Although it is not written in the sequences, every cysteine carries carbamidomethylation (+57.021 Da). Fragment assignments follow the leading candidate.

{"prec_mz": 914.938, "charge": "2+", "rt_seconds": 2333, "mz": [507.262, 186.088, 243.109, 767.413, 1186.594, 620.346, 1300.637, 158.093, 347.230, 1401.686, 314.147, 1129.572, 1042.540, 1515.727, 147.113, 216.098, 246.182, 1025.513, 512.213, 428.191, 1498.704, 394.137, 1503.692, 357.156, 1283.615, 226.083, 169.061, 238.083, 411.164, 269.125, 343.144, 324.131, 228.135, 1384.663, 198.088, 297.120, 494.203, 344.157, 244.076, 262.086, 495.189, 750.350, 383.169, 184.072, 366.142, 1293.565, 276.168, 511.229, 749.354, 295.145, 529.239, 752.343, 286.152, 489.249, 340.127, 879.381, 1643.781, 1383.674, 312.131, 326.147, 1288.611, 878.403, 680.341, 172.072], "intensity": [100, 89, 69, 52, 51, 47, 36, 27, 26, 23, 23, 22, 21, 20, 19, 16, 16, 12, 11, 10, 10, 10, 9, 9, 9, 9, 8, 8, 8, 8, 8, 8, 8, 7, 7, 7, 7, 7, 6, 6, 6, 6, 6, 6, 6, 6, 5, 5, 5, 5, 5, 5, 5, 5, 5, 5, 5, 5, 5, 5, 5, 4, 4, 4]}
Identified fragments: {"y(1)": 147.113, "y(2)": 246.182, "y(3)": 347.230, "y(4)": 507.262, "y(5)": 620.346, "y(6)": 767.413, "y(8)": 1042.540, "y(9)": 1129.572, "y(10)": 1186.594, "y(11)": 1300.637, "y(12)": 1401.686, "y(13)": 1515.727, "y(15)": 1643.781, "b(2)": 186.088, "b(3)": 243.109, "b(4)": 314.147, "b(5)": 428.191, "b(6)": 529.239, "y(4)-H2O": 489.249, "y(8)-NH3": 1025.513, "y(11)-NH3": 1283.615, "y(12)-H2O": 1383.674, "y(12)-NH3": 1384.663, "y(13)-NH3": 1498.704, "b(2)-NH3": 169.061, "b(3)-NH3": 226.083, "b(4)-NH3": 297.120, "b(5)-NH3": 411.164, "b(6)-H2O": 511.229, "b(6)-NH3": 512.213, "a(2)": 158.093, "a(4)": 286.152, "int(NG)": 172.072, "int(NT-H2O)": 198.088, "int(NT)": 216.098, "int(CT-H2O)": 244.076, "int(CT)": 262.086, "int(FF)": 295.145, "int(GANT)": 344.157}
Peptide call: NAGANTNGSQFFICTVK [99%]
Monoisotopic mass: 1827.8574 Da
Matched intensity: 84%
Cleavages seen: 14 of 16
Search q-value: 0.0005
Observed mass: 1827.861 Da
Order taken from the database: N1-A2, Q10-F11

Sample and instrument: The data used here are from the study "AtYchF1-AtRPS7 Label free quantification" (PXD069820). Sample organism: Arabidopsis thaliana. Sample details: material: whole seedlings; time: 11 days old. Digestion protease: trypsin. Spectra were acquired by HCD fragmentation; the instrument was Orbitrap Fusion Lumos.